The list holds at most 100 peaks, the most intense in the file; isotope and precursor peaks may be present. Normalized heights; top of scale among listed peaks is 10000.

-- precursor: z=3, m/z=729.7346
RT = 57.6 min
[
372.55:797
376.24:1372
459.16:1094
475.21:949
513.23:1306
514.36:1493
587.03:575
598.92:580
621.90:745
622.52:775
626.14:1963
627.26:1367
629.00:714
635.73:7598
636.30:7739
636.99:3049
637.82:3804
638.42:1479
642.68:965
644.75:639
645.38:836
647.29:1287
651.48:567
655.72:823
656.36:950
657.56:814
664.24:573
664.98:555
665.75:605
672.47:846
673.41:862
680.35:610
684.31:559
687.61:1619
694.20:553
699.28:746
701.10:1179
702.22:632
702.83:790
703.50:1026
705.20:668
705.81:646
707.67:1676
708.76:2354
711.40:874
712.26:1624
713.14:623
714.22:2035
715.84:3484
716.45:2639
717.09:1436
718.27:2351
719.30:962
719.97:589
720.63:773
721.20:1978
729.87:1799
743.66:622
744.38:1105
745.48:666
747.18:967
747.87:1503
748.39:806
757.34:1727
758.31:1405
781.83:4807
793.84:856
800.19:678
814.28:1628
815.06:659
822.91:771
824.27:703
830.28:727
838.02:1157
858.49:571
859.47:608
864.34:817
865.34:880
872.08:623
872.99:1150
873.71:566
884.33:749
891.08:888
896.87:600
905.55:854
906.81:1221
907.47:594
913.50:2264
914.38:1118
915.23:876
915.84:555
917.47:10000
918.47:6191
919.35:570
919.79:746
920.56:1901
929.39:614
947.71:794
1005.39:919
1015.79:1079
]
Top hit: DYYAIMGVK(+229.16)PTDDLK(+229.16)
Match probability: 0.99
Elemental formula: C94[13C]8H161N19[15N]2O29S
Precursor error: +5.5 ppm
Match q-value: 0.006
Residues whose order the peaks leave open: D1-Y2, Y3-A4, P10-L14
Peak labels:
ion	m/z
y6	917.47
b9++	636.30
y6 isotope	918.47
y10++	781.83
y7++	637.82
y9++	715.84
y13+++	636.99
b8	913.50
b5	626.14
b6	757.34
b7	814.28
y8++	687.61
y1	376.24
b4	513.23
y11++	838.02
b8 isotope	914.38

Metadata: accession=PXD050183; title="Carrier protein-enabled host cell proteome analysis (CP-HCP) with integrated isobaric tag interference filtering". This one is from Escherichia coli. The sample: strain: DH5-alpha; material: cell lysate digest; medium: LB broth. The enzyme used for digestion was trypsin. Spectra were acquired by CID fragmentation; the instrument was Orbitrap Fusion. Fragments were measured at unit resolution, so match them within 0.5 m/z.